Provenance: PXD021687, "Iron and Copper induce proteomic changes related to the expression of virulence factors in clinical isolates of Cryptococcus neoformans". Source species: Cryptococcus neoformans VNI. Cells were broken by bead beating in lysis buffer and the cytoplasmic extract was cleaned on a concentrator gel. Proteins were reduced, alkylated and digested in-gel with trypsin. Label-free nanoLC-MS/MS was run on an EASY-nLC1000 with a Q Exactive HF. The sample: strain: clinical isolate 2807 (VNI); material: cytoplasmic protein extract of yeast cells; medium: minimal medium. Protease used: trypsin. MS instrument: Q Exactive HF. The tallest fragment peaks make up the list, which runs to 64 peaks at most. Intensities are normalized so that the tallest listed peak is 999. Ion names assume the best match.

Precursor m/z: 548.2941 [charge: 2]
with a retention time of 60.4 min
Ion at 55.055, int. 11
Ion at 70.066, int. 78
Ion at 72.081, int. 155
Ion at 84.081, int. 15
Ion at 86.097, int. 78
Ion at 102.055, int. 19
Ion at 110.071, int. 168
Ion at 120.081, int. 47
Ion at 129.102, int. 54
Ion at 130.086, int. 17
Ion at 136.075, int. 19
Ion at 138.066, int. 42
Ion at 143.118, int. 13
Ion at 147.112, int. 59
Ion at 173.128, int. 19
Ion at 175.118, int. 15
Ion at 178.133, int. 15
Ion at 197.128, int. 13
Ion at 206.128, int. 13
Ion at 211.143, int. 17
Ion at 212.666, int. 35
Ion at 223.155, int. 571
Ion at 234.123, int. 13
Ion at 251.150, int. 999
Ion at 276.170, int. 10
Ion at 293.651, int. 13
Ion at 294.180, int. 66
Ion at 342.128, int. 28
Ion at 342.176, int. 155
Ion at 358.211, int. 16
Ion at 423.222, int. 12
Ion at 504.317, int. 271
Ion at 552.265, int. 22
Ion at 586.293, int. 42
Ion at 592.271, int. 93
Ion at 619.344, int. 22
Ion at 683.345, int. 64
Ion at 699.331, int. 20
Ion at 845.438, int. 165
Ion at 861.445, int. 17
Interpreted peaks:
147.11 y1 +K
294.18 y2 +F
504.32 y4 +PL
619.34 y5 +D
845.44 y7 +PE
423.22 y7(2+)
251.15 b2 +HL
592.27 b5 +PED
129.10 y1-H2O
130.09 y1-NH3
276.17 y2-H2O
223.16 a2
211.14 LP internal
342.13 PED internal
358.21 PLF internal
552.27 PEDPL internal
699.33 PEDPLF internal
70.07 imm. P
84.08 imm. K-NH3
86.10 imm. L/I
102.06 imm. E
110.07 imm. H
120.08 imm. F
What it could be:
1. HLPEDPLFK (prob. 99%)
PTMs: none; Chemical formula: C52H78N12O14; Calculated mass: 1094.5760 Da; Matched intensity: 81%; Cleavages seen: 5 of 8; Protein match: Citrate synthase (CNAG_00061, J9VHV5); Residues: 367-375; Neutral mass: 1094.574 Da; Residues the ladder does not order: H1-L2, P3-E4, P6-L7